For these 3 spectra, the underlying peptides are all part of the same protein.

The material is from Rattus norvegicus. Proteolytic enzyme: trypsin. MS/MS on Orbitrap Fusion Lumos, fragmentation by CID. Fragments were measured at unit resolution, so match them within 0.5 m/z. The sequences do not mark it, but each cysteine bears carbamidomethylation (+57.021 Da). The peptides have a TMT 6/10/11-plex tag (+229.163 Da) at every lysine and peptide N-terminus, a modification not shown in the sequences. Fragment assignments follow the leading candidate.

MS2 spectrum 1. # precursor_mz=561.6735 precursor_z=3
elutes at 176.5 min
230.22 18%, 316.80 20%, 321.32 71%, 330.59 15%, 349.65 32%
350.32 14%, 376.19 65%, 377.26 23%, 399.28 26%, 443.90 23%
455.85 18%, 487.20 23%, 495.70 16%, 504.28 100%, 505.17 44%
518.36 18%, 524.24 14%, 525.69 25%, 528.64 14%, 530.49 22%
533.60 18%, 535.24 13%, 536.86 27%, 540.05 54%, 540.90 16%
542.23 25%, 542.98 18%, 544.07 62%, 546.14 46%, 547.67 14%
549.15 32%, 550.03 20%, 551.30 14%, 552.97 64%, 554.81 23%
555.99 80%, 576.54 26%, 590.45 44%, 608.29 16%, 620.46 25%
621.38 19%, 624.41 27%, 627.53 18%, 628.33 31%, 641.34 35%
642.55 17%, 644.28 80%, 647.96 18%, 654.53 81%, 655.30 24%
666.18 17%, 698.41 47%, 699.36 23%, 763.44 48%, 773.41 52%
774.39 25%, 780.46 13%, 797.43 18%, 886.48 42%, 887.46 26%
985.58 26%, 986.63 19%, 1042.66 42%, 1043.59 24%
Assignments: 504.28 is y2+, 654.53 is b9++, 555.99 is precursor-H2O+++, 321.32 is y3++, 376.19 is y1+, 773.41 is b4+, 698.41 is y4+, 590.45 is b8++, 505.17 is y2+ 13C, 886.48 is b5+, 1042.66 is b7+, 641.34 is y3+, 349.65 is y4++, 985.58 is b6+, 399.28 is y5++, 887.46 is b5+ 13C, 774.39 is b4+ 13C, 1043.59 is b7+ 13C, 443.90 is b5++, 699.36 is y4+ 13C, 986.63 is b6+ 13C, 455.85 is y6++, 797.43 is y5+, 780.46 is y5-NH3+, 535.24 is a2+
Peptide candidates:
- FWPLLVGHQK (prob. 99%)

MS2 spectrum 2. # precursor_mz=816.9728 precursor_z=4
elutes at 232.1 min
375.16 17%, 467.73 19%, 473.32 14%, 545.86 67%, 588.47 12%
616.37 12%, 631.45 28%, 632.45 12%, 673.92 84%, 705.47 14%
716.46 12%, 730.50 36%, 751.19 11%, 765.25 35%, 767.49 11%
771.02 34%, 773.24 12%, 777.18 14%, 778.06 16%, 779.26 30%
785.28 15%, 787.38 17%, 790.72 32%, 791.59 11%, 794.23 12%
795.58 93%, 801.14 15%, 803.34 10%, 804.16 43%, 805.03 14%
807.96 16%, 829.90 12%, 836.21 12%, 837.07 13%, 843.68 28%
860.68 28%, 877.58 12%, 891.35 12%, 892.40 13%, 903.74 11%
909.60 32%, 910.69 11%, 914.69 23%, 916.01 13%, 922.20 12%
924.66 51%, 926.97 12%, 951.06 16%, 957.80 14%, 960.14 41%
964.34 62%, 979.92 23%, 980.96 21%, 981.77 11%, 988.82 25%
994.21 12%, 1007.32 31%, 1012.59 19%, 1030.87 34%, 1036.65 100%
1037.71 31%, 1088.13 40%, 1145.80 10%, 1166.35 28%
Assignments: 673.92 is b8++, 545.86 is y8++, 964.34 is b20+++, 924.66 is b12++, 804.16 is b10++, 960.14 is y15++, 1088.13 is b15++, 730.50 is b9++, 1030.87 is b14++, 1007.32 is b21+++, 1166.35 is y19++, 860.68 is b11++, 375.16 is y3+, 778.06 is y19+++, 616.37 is b7++, 829.90 is y13++, 903.74 is y14++
Peptide candidates:
- ALYKPVTDLFLQLVDSGKVDEAR (prob. 99%)

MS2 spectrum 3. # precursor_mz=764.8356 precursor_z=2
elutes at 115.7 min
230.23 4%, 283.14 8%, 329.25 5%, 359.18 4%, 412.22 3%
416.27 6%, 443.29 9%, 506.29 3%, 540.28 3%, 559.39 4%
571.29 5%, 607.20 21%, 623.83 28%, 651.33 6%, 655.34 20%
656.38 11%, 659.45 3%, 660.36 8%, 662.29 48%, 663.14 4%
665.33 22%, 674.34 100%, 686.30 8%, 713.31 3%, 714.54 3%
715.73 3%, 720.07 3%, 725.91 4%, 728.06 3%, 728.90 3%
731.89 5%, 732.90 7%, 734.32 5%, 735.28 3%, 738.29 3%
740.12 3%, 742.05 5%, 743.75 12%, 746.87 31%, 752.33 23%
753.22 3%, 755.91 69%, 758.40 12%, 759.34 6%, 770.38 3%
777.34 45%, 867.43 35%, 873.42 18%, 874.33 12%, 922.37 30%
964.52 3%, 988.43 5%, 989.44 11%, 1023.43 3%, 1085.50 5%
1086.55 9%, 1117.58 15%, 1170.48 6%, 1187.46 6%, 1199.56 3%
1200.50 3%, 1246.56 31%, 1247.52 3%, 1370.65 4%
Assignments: 755.91 is precursor-H2O++, 662.29 is b4+, 777.34 is b5+, 867.43 is y7+, 1246.56 is b9+, 752.33 is y6+, 655.34 is y5+, 1117.58 is b8+, 656.38 is y5+ 13C, 989.44 is b7+, 283.14 is y2+, 1170.48 is y10+, 734.32 is y6-H2O+, 663.14 is b4+ 13C, 359.18 is b1+, 753.22 is y6+ 13C, 506.29 is b2+, 540.28 is y4+, 412.22 is y3+, 1023.43 is y9+, 1247.52 is b9+ 13C
Peptide candidates:
- EM[+15.9949]GVDPDQETY (prob. 99%)

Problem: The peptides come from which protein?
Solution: Leucine-rich PPR motif-containing protein, mitochondrial (Lrpprc, Q5SGE0).

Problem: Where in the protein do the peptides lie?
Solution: FWPLLVGHQK (441-450), EMGVDPDQETY (466-476), ALYKPVTDLFLQLVDSGKVDEAR (1247-1269).

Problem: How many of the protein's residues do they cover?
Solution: Residue count: 44 covered of 1392 total (3%).